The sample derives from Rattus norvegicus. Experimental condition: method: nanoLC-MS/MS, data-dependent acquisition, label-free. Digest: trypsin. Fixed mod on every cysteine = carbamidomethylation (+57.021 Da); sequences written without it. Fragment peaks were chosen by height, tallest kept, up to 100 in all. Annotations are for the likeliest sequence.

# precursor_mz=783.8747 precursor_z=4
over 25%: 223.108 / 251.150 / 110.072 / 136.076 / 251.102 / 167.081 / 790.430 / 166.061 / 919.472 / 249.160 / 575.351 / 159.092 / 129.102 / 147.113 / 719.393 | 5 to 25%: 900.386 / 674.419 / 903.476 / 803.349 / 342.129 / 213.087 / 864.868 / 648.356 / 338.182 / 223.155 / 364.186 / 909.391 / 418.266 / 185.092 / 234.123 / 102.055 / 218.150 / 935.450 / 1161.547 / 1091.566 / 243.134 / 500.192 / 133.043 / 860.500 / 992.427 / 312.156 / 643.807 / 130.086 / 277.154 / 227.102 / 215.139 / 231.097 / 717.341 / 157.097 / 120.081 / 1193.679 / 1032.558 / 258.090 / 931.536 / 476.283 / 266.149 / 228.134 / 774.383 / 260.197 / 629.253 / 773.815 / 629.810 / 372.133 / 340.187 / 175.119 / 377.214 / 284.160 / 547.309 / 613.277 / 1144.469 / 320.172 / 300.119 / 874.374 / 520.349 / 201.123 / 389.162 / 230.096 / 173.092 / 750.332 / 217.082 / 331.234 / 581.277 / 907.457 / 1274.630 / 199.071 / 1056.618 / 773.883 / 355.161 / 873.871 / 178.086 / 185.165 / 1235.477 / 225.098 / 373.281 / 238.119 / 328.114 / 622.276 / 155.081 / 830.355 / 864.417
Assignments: {"b2": 251.150, "immonium H": 110.072, "y8": 790.430, "y9": 919.472, "y1-H2O": 129.102, "y1": 147.113, "y7": 719.393, "b16-H2O^2": 900.386, "b15-H2O^2": 864.868, "y6": 648.356, "b3": 338.182, "a2": 223.155, "b16^2": 909.391, "y4": 418.266, "immonium E": 102.055, "y2": 218.150, "immonium C(cam)": 133.043, "b18-H2O^2": 992.427, "internal PVD": 312.156, "y1-NH3": 130.086, "y10": 1032.558, "internal PSV-H2O": 266.149, "b5": 629.253, "b13^2": 773.815, "internal PSV": 284.160, "y5": 547.309, "b3-H2O": 320.172, "b15^2+i": 874.374, "y2-NH3": 201.123, "y3": 331.234, "b15^2": 873.871, "b10": 1235.477, "b14^2": 830.355}
ID: IHSMCPDCPHPVDLSAPSVLEAATESLAK
Reliability: 0.99
Modified residues: only the fixed ones; Chemical formula: C133H214N36O45S3; Theoretical neutral mass: 3131.4726 Da; Precursor mass error: -0.9 ppm; Intensity explained: 38%; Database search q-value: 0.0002; From protein: Fetuin-B (Fetub, Q9QX79); Protein positions: 150-178; Species: Rattus norvegicus; Measured neutral mass: 3131.470 Da; Order not fixed by the main ion series: I1-H2, M4-C5, P6-H10, P11-D13, P17-V19